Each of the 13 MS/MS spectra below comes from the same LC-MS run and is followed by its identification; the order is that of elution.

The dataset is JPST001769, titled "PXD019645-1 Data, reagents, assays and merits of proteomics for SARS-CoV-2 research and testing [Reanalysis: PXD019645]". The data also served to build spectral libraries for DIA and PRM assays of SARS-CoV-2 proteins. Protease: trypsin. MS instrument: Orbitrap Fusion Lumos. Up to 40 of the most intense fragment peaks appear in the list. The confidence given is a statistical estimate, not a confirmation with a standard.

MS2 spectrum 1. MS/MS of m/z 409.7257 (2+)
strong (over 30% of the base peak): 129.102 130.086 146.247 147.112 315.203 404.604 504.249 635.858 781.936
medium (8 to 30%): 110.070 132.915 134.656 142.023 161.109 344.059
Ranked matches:
  KM(ox)DIPAK - fairly high, 85%
Modified residues: oxidation on M2 | Calculated mass: 817.4368 Da | Precursor error: +0.1 ppm | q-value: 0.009
Interpreted peaks:
129.102	y1-H2O
130.086	y1-NH3
147.112	y1
315.203	y3
504.249	b4

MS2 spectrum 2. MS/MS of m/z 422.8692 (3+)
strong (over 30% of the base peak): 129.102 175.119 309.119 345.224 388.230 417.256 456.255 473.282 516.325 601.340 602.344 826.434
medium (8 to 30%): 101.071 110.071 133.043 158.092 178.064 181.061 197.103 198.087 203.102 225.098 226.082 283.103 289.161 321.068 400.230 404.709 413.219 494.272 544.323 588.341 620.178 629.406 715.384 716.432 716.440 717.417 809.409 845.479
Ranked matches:
  C(cam)C(cam)TMWPKKR - fairly high, 90%
Modified residues: carbamidomethylation on C1 and carbamidomethylation on C2 | Calculated mass: 1265.5831 Da | Precursor error: +2.1 ppm | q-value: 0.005
Interpreted peaks:
133.043	a1
158.092	y1-NH3
175.119	y1
321.068	b2
845.479	y6

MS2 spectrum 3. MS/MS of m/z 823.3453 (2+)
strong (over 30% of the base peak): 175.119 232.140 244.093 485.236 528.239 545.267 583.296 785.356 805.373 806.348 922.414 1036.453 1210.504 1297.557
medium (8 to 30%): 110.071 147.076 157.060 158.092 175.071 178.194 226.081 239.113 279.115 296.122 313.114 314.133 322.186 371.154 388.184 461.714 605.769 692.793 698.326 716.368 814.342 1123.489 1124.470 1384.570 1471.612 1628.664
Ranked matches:
  SSSSSSSNHSDNFFR - high, 99%
Modified residues: none | Calculated mass: 1644.6764 Da | Precursor error: -0.2 ppm | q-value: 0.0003
Interpreted peaks:
110.071	H immonium
147.076	a2
157.060	b2-H2O
158.092	y1-NH3
175.071	b2
175.119	y1
244.093	b3-H2O
322.186	y2
461.714	y7++
583.296	y4
605.769	y10++
692.793	y12++
698.326	y5
785.356	y6
814.342	prec-H2O++
922.414	y7
1036.453	y8
1123.489	y9
1210.504	y10
1297.557	y11
1384.570	y12
1471.612	y13

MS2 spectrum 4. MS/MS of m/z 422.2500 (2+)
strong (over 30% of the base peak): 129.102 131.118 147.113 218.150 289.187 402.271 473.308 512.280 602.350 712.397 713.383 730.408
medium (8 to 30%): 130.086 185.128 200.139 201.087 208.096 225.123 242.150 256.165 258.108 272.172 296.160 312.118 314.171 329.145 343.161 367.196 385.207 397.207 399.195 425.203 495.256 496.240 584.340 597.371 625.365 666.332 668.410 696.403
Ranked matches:
  LQEALAAK - high, 99%
Modified residues: none | Calculated mass: 842.4862 Da | Precursor error: -0.9 ppm | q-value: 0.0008
Interpreted peaks:
129.102	y1-H2O
130.086	y1-NH3
147.113	y1
185.128	int AL
200.139	y2-H2O
201.087	int EA
218.150	y2
225.123	b2-NH3
242.150	b2
256.165	int ALA
258.108	int QE
289.187	y3
296.160	int EAL-H2O
314.171	int EAL
329.145	int QEA
385.207	int EALA
402.271	y4
425.203	b4-NH3
473.308	y5
584.340	y6-H2O
602.350	y6
712.397	y7-H2O
713.383	y7-NH3
730.408	y7

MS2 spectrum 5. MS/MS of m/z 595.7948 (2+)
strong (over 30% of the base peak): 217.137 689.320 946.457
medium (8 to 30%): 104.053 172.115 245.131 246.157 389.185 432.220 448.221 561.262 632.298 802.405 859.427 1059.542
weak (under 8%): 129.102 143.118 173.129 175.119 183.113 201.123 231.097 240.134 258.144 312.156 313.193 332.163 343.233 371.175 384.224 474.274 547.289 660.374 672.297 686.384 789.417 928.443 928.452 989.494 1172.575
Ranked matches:
  MLSGIGAEGEAR - high, 99%
Modified residues: none | Calculated mass: 1189.5761 Da | Precursor error: -0.9 ppm | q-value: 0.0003
Interpreted peaks:
104.053	M immonium
173.129	int LS-CO
175.119	y1
183.113	int LS-H2O
201.123	int LS
217.137	a2
240.134	int LSG-H2O
245.131	b2
246.157	y2
258.144	int LSG
332.163	b3
371.175	b4-H2O
389.185	b4
432.220	y4
561.262	y5
632.298	y6
672.297	y7-NH3
689.320	y7
802.405	y8
859.427	y9
928.452	y10-H2O
946.457	y10
1059.542	y11

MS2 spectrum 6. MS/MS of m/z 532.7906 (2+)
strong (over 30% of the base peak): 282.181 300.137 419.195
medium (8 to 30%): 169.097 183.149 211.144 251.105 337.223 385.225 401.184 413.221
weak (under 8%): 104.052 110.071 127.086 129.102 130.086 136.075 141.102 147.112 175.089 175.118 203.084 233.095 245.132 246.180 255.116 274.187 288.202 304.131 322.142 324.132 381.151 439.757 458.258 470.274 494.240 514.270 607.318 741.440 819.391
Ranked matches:
  ADHGLIPDVK - fairly high, 90%
Modified residues: none | Calculated mass: 1063.5662 Da | Precursor error: +0.4 ppm | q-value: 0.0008
Interpreted peaks:
110.071	H immonium
129.102	y1-H2O
130.086	y1-NH3
147.112	y1
246.180	y2
324.132	b3
381.151	b4
439.757	y8++
458.258	y4
494.240	b5
607.318	b6
741.440	y7
819.391	b8

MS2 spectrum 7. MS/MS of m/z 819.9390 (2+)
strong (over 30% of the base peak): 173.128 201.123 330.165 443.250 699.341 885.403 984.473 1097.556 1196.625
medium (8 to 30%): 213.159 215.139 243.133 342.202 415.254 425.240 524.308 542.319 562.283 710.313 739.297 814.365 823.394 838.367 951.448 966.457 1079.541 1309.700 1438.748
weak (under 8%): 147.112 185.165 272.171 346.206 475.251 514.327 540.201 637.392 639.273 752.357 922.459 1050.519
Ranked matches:
  TVELVIVADHSEAQK - high, 99%
Modified residues: none | Calculated mass: 1637.8625 Da | Precursor error: +0.6 ppm | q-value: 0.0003
Interpreted peaks:
147.112	y1
173.128	a2
185.165	int LV-CO
201.123	b2
213.159	int LV
215.139	int EL-CO
243.133	int EL
330.165	b3
342.202	int VEL
346.206	y3
415.254	a4
425.240	b4-H2O
443.250	b4
475.251	y4
524.308	b5-H2O
542.319	b5
562.283	y5
637.392	b6-H2O
699.341	y6
814.365	y7
885.403	y8
966.457	y9-H2O
984.473	y9
1079.541	y10-H2O
1097.556	y10
1196.625	y11
1309.700	y12
1438.748	y13

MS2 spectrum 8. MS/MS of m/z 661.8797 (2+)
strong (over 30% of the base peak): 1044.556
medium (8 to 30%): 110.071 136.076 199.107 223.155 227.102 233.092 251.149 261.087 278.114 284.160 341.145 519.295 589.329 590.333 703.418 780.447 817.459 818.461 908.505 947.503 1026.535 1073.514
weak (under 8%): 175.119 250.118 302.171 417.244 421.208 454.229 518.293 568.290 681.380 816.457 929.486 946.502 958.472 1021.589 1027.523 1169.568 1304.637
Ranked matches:
  STLLQVLQHQR - fairly high, 90%
Modified residues: none | Calculated mass: 1321.7466 Da | Precursor error: -1.3 ppm | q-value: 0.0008
Interpreted peaks:
110.071	H immonium
175.119	y1
284.160	b3-H2O
302.171	b3
568.290	y4
681.380	y5
780.447	y6
908.505	y7
1021.589	y8

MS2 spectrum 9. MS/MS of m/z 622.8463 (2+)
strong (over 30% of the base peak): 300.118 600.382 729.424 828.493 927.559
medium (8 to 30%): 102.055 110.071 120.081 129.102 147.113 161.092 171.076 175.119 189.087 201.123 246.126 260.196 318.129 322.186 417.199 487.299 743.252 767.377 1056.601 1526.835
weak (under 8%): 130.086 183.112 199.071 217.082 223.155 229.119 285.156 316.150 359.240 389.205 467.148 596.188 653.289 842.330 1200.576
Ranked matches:
  TSEVVEIQALR - high, 99%
Modified residues: none | Calculated mass: 1243.6772 Da | Precursor error: +0.7 ppm | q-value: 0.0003
Interpreted peaks:
102.055	E immonium
161.092	a2
171.076	b2-H2O
175.119	y1
189.087	b2
199.071	int SE-H2O
201.123	int EV-CO
217.082	int SE
229.119	int EV
300.118	b3-H2O
316.150	int SEV
318.129	b3
359.240	y3
389.205	a4
417.199	b4
487.299	y4
600.382	y5
729.424	y6
828.493	y7
927.559	y8
1056.601	y9

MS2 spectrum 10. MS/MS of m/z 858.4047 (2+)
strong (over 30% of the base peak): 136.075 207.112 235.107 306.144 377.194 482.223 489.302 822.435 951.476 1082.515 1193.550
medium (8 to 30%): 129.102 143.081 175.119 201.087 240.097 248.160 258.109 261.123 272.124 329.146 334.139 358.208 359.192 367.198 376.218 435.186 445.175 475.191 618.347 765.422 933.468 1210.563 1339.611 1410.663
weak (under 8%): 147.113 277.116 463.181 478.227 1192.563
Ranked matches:
  AYAAEQMEGFELQTK - high, 99%
Modified residues: none | Calculated mass: 1714.7872 Da | Precursor error: +4.4 ppm | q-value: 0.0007
Interpreted peaks:
129.102	y1-H2O
136.075	Y immonium
143.081	int AA
147.113	y1
201.087	int AE
207.112	a2
235.107	b2
240.097	int EQ-H2O
248.160	y2
258.109	int EQ
272.124	int AAE
277.116	int FE
306.144	b3
329.146	int AEQ
334.139	int EGF
358.208	y3-H2O
359.192	y3-NH3
376.218	y3
435.186	int YAAE
463.181	int EGFE
489.302	y4
618.347	y5
822.435	y7
933.468	y8-H2O
951.476	y8
1082.515	y9
1192.563	y10-H2O
1193.550	y10-NH3
1339.611	y11
1410.663	y12

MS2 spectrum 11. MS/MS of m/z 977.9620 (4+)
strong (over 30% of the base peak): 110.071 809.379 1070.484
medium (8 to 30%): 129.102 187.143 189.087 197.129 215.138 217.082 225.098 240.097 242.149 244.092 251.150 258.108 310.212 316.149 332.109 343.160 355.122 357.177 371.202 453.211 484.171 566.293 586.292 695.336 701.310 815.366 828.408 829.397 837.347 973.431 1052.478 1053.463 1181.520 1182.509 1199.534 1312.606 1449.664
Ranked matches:
  ITIQENEVSEDGVSSTVDQLSDIHIEPGTNDSQHSK - fairly high, 90%
Modified residues: none | Calculated mass: 3907.8195 Da | Precursor error: -0.2 ppm | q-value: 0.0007
Interpreted peaks:
110.071	H immonium
129.102	y1-H2O
187.143	a2
189.087	int ST
197.129	b2-H2O
215.138	b2
217.082	int SE
225.098	int HS
240.097	int QE-H2O
242.149	int IQ
244.092	int EN
251.150	int IH
258.108	int QE
310.212	b3-H2O
316.149	int EVS
332.109	int SED
343.160	int NEV
357.177	int DQL
371.202	y3
453.211	int SDIH
586.292	y5
815.366	y7
828.408	b7
973.431	y9
1052.478	y10-H2O
1053.463	y10-NH3
1070.484	y10
1181.520	y11-H2O
1182.509	y11-NH3
1199.534	y11
1312.606	y12
1449.664	y13

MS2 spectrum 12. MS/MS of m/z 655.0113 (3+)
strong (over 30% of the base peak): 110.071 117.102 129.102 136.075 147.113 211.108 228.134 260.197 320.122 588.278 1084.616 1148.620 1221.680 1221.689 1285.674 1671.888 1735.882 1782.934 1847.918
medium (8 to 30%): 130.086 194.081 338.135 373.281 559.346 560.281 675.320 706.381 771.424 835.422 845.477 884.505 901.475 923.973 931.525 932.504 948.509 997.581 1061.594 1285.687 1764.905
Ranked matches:
  VQSSYLHSLLEM(ox)GELLK - high, 99%
Modified residues: oxidation on M12 | Calculated mass: 1962.0132 Da | Precursor error: -0.6 ppm | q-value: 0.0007
Interpreted peaks:
110.071	H immonium
129.102	y1-H2O
130.086	y1-NH3
136.075	Y immonium
147.113	y1
211.108	b2-NH3
228.134	b2
260.197	y2
320.122	int SSY-H2O
338.135	int SSY
373.281	y3
559.346	y5
706.381	y6
771.424	y7-CH4SO
835.422	y7
884.505	y8-CH4SO
923.973	y16-NH3++
948.509	y8
1061.594	y9
1148.620	y10
1221.680	y11-CH4SO
1285.687	y11
1671.888	y15-CH4SO
1735.882	y15

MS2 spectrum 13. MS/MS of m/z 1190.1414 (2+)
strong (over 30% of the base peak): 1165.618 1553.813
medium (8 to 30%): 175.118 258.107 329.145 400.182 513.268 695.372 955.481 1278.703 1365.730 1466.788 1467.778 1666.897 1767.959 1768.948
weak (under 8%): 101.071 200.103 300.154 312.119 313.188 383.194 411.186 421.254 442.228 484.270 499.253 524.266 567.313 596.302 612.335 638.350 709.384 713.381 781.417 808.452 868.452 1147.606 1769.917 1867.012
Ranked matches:
  LAQEAVTLSTSLPLSSSSSVFVR - high, 99%
Modified residues: none | Calculated mass: 2378.2693 Da | Precursor error: -0.4 ppm | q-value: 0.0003
Interpreted peaks:
101.071	Q immonium
175.118	y1
200.103	int AQ
258.107	int QE
300.154	int EAV
313.188	b3
329.145	int AQE
400.182	int AQEA
421.254	y3
442.228	b4
513.268	b5
612.335	b6
695.372	b7-H2O
713.381	b7
781.417	y7
808.452	b8-H2O
868.452	y8
955.481	y9
1147.606	y11-H2O
1165.618	y11
1278.703	y12
1365.730	y13
1466.788	y14
1553.813	y15
1666.897	y16
1767.959	y17
1768.948	y17 isotope
1867.012	y18